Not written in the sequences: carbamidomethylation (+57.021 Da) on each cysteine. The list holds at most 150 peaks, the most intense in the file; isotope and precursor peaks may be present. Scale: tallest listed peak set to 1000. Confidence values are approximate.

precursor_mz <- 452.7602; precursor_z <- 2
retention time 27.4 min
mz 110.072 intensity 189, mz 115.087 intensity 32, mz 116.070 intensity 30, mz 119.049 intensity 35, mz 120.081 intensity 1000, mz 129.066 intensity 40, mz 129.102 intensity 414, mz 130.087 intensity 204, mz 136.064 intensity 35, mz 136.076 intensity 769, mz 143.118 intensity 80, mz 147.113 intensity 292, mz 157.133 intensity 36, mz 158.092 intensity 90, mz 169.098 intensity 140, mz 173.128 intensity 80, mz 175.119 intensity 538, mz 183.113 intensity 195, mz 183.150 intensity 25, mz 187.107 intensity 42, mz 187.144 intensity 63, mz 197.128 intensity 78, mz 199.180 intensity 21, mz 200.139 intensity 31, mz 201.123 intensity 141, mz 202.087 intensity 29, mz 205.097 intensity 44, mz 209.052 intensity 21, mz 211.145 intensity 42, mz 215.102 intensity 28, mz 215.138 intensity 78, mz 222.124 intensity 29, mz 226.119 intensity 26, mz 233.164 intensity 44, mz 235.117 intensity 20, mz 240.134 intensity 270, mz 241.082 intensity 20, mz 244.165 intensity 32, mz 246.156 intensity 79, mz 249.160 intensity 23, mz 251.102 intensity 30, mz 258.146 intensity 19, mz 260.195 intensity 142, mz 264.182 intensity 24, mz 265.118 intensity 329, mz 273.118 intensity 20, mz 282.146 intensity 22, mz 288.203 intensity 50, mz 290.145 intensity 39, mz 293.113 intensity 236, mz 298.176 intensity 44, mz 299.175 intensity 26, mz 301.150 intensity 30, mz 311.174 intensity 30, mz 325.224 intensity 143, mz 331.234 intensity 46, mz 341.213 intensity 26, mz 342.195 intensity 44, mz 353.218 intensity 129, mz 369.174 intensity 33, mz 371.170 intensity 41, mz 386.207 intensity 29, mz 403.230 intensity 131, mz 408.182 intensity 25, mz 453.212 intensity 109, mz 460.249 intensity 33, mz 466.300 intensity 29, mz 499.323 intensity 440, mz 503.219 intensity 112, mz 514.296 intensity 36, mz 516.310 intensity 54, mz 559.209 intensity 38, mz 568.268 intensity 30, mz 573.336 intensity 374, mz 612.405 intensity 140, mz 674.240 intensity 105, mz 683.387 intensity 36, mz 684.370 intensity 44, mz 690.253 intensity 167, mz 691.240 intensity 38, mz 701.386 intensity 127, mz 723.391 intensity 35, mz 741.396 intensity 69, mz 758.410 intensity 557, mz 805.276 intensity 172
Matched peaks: y1+ +K = 147.113, y2+ +I = 260.195, y3+ +A = 331.234, y5+ +PA = 499.323, y6+ +I = 612.405, b2+ +YE = 293.113, b7+ = 758.410, y1-H2O+ = 129.102, y1-NH3+ = 130.087, a2+ = 265.118, int PAA = 240.134, int IPAA = 353.218, immonium Y = 136.076
Sequence: YEIPAAIK, 95%
Modifications: none | Chemical formula: C43H69N9O12 | Theoretical neutral mass: 903.5066 Da | Mass error: -0.8 ppm | Intensity explained: 40% | Cleavages seen: 5 of 7 | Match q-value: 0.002 | Source protein: long-chain-fatty-acid--CoA ligase (409515, A0A7M7GPZ1) | Protein positions: 670-677 | Taxon: Apis mellifera | Residues the ladder does not order: Y1-E2, P4-A5

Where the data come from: Sample source (organism): Apis mellifera. Digestion enzyme: trypsin. The peptides were measured on Q Exactive.